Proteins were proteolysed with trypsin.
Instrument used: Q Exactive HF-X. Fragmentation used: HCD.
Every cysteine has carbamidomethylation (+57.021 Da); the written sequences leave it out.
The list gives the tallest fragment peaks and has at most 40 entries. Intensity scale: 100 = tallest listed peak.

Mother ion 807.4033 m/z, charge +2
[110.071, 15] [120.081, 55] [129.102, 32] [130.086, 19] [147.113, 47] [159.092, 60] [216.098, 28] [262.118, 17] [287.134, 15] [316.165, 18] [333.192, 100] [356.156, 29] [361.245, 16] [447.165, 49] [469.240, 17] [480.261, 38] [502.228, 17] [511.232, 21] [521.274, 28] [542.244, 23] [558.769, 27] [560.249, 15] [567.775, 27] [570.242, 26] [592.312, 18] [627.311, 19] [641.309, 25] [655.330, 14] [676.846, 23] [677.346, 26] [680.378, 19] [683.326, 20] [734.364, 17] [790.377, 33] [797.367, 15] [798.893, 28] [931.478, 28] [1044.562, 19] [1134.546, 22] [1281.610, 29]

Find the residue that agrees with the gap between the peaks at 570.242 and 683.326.
A gap of 113.084 fits leucine or isoleucine (L/I), residue mass 113.084.

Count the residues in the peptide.
Residues: 14.

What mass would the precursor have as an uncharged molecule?
1612.792 Da, obtained as 2 × (m/z − 1.00728).

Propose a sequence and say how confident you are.
1. FNGGGHINHSLFWK 99%

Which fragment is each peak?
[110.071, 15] [imm. H] [120.081, 55] [imm. F] [129.102, 32] [y1-H2O] [130.086, 19] [y1-NH3] [147.113, 47] [y1] [159.092, 60] [imm. W] [216.098, 28] [unknown] [262.118, 17] [b2] [287.134, 15] [unknown] [316.165, 18] [y2-NH3] [333.192, 100] [y2] [356.156, 29] [unknown] [361.245, 16] [unknown] [447.165, 49] [unknown] [469.240, 17] [unknown] [480.261, 38] [y3] [502.228, 17] [b10-H2O++] [511.232, 21] [b10++] [521.274, 28] [unknown] [542.244, 23] [a6] [558.769, 27] [b11-H2O++] [560.249, 15] [unknown] [567.775, 27] [b11++] [570.242, 26] [b6] [592.312, 18] [unknown] [627.311, 19] [unknown] [641.309, 25] [b12++] [655.330, 14] [a7] [676.846, 23] [y12++] [677.346, 26] [y12++ M+1] [680.378, 19] [y5] [683.326, 20] [b7] [734.364, 17] [unknown] [790.377, 33] [unknown] [797.367, 15] [b8] [798.893, 28] [prec-NH3++] [931.478, 28] [y7] [1044.562, 19] [y8] [1134.546, 22] [b11] [1281.610, 29] [b12]

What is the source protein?
Superoxide dismutase (MnSOD, A0A0D5MDI4), residues 91 to 104; the same sequence is also encoded elsewhere (other genes: 2).

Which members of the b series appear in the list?
b2, b6, b7, b8, b10, b11 and b12.